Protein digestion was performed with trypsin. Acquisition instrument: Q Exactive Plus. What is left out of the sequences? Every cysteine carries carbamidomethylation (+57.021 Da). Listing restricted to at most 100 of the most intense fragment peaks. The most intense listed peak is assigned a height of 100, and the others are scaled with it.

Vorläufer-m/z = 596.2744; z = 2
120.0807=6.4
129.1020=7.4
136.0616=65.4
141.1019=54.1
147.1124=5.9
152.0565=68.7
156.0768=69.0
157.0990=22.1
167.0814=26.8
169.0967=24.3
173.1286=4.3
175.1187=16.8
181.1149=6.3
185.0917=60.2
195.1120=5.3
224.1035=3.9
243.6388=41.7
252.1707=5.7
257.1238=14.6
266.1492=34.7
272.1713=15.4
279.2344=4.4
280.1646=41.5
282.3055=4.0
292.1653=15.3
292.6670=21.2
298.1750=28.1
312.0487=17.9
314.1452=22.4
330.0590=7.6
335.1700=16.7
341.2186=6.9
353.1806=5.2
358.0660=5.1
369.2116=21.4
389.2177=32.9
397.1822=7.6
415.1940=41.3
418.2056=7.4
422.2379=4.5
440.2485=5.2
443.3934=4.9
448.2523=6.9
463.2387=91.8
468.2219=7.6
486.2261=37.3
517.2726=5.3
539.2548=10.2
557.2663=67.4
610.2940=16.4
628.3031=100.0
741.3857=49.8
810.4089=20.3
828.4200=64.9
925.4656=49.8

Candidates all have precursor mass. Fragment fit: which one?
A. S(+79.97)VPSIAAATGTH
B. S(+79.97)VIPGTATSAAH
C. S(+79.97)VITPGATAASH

Best fit: A

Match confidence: near certain, 99%
Annotation: 156.0768 = y1; 167.0814 = int PS-H2O; 169.0967 = b2-H3PO4; 185.0917 = int PS; 257.1238 = y2; 266.1492 = b3-H3PO4; 280.1646 = int PSI-H2O; 298.1750 = int PSI; 314.1452 = y3; 353.1806 = b4-H3PO4; 369.2116 = int PSIA; 397.1822 = y4-H2O; 415.1940 = y4; 440.2485 = int PSIAA; 463.2387 = y10^2; 468.2219 = y5-H2O; 486.2261 = y5; 539.2548 = y6-H2O; 557.2663 = y6; 610.2940 = y7-H2O; 628.3031 = y7; 741.3857 = y8; 810.4089 = y9-H2O; 828.4200 = y9; 925.4656 = y10